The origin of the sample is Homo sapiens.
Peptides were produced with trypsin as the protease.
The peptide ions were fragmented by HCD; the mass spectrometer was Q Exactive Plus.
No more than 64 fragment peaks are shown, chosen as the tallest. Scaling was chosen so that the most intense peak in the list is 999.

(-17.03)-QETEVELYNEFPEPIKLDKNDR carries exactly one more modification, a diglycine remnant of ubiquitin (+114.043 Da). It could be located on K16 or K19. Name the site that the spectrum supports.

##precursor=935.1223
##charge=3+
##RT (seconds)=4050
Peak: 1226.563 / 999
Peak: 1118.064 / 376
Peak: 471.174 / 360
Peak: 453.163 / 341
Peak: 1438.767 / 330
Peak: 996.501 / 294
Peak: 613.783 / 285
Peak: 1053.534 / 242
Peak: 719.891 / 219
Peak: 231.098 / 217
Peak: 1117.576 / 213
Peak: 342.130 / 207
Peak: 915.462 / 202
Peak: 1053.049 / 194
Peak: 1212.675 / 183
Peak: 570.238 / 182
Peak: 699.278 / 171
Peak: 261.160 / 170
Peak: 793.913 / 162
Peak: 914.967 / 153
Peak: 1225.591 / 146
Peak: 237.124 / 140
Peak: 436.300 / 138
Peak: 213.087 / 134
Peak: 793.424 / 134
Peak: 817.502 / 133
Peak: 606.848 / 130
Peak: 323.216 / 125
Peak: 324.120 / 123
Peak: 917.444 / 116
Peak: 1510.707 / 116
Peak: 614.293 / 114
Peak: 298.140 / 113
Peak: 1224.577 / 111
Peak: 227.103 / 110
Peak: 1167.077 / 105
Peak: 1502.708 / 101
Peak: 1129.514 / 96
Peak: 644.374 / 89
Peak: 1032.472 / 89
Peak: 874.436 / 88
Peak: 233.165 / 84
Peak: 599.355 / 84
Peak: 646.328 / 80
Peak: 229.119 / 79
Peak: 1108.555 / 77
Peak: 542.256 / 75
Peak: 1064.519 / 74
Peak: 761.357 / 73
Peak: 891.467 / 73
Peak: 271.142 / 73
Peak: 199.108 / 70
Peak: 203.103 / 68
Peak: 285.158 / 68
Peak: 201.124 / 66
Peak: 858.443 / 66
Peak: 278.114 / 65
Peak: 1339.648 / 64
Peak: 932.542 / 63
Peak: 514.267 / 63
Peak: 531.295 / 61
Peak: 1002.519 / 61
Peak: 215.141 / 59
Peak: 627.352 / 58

Modification site K19, peptide (-17.03)-QETEVELYNEFPEPIKLDK(+114.04)NDR. The fragment evidence, y4 at 646.328, y5 at 761.357 and y6 at 874.436, agrees with K19 but not with K16.

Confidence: 0.99
Labelled peaks:
646.33	y4
761.36	y5
874.44	y6
1002.52	y7
1212.68	y9
606.85	y9^2
1438.77	y11
719.89	y11^2
793.42	y12^2
914.97	y14^2
996.50	y15^2
1053.05	y16^2
1117.58	y17^2
1167.08	y18^2
342.13	b3
471.17	b4
570.24	b5
699.28	b6
1108.56	y17-18^2
324.12	b3-18
453.16	b4-18
213.09	a2
199.11	internal PE-28
201.12	internal EV-28
203.10	internal ET-28
227.10	internal PE
229.12	internal EV
231.10	internal ET
278.11	internal YN
599.36	internal KLDK(+114.04)
915.46	y14^2 13C